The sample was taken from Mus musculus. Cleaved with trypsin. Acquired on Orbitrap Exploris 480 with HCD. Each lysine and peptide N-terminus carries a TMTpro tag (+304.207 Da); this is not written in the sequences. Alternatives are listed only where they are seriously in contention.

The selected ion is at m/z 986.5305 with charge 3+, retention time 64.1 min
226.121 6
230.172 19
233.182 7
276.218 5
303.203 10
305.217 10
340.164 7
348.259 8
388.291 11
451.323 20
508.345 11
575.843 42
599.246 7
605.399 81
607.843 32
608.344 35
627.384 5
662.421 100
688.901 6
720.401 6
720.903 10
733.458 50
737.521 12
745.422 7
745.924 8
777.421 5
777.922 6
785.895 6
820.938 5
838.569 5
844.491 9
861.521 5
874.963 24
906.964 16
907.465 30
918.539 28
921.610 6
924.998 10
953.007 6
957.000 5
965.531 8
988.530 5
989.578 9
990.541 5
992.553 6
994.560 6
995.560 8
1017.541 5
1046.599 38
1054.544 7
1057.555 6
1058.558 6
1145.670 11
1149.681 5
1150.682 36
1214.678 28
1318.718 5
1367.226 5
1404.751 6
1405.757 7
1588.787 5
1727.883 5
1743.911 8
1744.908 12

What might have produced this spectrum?
* KTM[+15.9949]GGDPQNSGDVGAGQAGPGK - 0.99

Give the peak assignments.
mz,ion
226.121,internal PQ
303.203,y3++
305.217,intact tag
340.164,internal PQN
451.323,y1
508.345,y2
599.246,internal PQNSGD
605.399,y3
607.843,b6++
608.344,b6++ iso1
662.421,y4
720.401,b8++
720.903,b8++ iso1
733.458,y5
737.521,b1
777.421,b9++
777.922,b9++ iso1
820.938,b10++
838.569,b2
844.491,y6-NH3
861.521,y6
906.964,b12++
907.465,b12++ iso1
918.539,y7
921.610,b3-CH4SO
989.578,y8
1046.599,y9
1145.670,y10
1150.682,b6-CH4SO
1214.678,b6
1404.751,y13
1405.757,y13 iso1
1743.911,y16
1744.908,y16 iso1

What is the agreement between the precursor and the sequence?
The deviation from the calculated m/z of 986.5237 is +6.8 ppm.